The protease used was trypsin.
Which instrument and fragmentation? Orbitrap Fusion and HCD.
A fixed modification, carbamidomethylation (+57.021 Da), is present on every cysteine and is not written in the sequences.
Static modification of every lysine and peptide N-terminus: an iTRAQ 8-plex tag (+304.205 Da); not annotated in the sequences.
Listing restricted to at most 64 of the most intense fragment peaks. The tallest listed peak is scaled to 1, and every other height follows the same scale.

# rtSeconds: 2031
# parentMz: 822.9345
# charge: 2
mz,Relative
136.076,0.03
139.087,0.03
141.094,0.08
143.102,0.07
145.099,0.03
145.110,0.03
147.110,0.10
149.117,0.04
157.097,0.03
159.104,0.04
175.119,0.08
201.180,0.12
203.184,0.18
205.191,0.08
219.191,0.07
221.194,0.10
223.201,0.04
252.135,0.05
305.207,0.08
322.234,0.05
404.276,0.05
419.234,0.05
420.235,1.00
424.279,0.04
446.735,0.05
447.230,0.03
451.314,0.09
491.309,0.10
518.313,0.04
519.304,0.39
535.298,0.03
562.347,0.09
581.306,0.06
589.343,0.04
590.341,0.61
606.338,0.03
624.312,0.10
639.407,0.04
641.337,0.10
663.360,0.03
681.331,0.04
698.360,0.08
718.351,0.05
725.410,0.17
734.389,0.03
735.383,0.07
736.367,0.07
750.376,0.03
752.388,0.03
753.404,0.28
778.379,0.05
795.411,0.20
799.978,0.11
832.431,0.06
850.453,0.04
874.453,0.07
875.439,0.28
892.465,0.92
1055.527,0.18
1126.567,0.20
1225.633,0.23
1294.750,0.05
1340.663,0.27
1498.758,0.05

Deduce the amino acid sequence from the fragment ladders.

The neutral mass of the precursor (m/z 822.9345, 2+) is 1643.854 Da.

Stepping through the y ions from the C-terminus, beginning from water plus a proton (19.018):
y1 175.119: +156.101 = R
y? 447.230: +272.111 = a gap that this step does not resolve
y? 641.337: +194.107 = possibly P + P
y? 698.360: +57.023 = G
y? 795.411: +97.051 = P
y? 892.465: +97.054 = P
y? 1055.527: +163.062 = Y
y? 1126.567: +71.040 = A
y? 1225.633: +99.066 = V
MH+ minus the last y ion: 419.23 = D with the terminal +304.21

b ions read from the N-terminal end; the starting point is a proton (1.007):
b1 420.235: +419.228 = D with the terminal +304.21
b2 519.304: +99.069 = V
b3 590.341: +71.037 = A
b4 753.404: +163.063 = Y
b5 850.453: +97.049 = P

Together the steps give DVAYPPG[gap 194.107][gap 272.111]R, with each open stretch written as its mass.

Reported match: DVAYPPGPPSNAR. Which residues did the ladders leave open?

Gap 194.107 -> PP (194.106)
Gap 272.111 -> SNA (272.112)
Whole peptide: calculated 1643.857 Da, measured 1643.854.

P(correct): 99%
Marked peaks: 175.12 -> y1; 447.23 -> y4; 641.34 -> y6; 698.36 -> y7; 795.41 -> y8; 892.47 -> y9; 446.74 -> y9 2+; 1055.53 -> y10; 1126.57 -> y11; 1225.63 -> y12; 420.24 -> b1; 519.30 -> b2; 590.34 -> b3; 753.40 -> b4; 850.45 -> b5; 624.31 -> y6-NH3; 681.33 -> y7-NH3; 778.38 -> y8-NH3; 874.45 -> y9-H2O; 875.44 -> y9-NH3; 491.31 -> a2; 562.35 -> a3; 725.41 -> a4; 252.14 -> internal PPG; 136.08 -> imm. Y